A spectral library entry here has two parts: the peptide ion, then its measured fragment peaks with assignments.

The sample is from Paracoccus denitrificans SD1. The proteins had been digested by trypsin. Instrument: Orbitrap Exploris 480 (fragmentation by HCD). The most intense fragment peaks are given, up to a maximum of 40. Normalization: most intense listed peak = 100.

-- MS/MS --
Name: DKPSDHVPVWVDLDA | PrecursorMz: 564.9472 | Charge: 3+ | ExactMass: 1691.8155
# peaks
1161.568  13.0 b10
1133.555  13.4
1132.536  26.4
975.487  37.0 b9
918.449  15.2
788.409  24.8
779.369  42.6 b7
732.366  18.1
688.333  46.3 b12^2
641.340  21.6
630.822  16.5 b11^2
597.305  34.4 int. PVWVD
581.288  48.2 b10^2
567.285  25.6
566.775  14.0
555.771  17.0
536.245  47.6 int. PSDHV
508.252  12.5
488.247  25.5 b9^2
401.183  19.4 int. WVD
384.157  21.0
383.207  17.9 int. PVW
342.131  16.2
244.129  19.1 b2
229.118  45.2 int. DL
226.118  47.5 b2-H2O
209.092  14.9
205.082  100.0 y2
201.123  49.0 int. DL-CO
197.128  14.5 int. VP
187.071  22.0 y2-H2O
185.092  13.2 int. PS
170.045  18.8
169.134  13.9 int. VP-CO
159.092  64.5 imm W
159.077  13.3
136.076  22.0
130.065  22.6
129.102  59.7
120.081  23.5
Probability: 99%

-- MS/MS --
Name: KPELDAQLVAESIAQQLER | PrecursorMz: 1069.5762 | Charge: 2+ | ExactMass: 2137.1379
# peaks
2010.067  8.4 y18
1965.033  6.5
1913.009  14.9 y17
1783.958  17.3 y16
1670.874  24.9 y15
1555.844  43.1 y14
1484.808  29.0 y13
1394.753  6.1 b13
1356.748  44.3 y12
1243.664  60.1 y11
1194.638  13.2 b11
1144.595  83.1 y10
1073.558  27.7 y9
1065.594  14.0 b10
1061.069  100.0 precursor-NH3^2
1060.574  55.6 precursor-H2O^2
1005.531  16.6 y18^2
994.556  40.5 b9
944.515  33.8 y8
895.487  36.9 b8
867.488  6.1 a8
857.485  10.2 y7
782.403  29.0 b7
767.390  8.4
744.399  23.9 y6
673.362  10.3 y5
654.343  21.8 b6
583.308  34.3 b5
565.300  5.7 b5-H2O
545.304  9.9 y4
468.282  16.6 b4
455.212  11.6 int. PELD
417.246  7.3 y3
355.198  14.8 b3
340.187  10.4 int. PEL
337.187  15.7 b3-H2O
304.161  5.8 y2
227.102  9.8 int. PE
226.155  21.0 b2
175.119  21.1 y1
Probability: 99%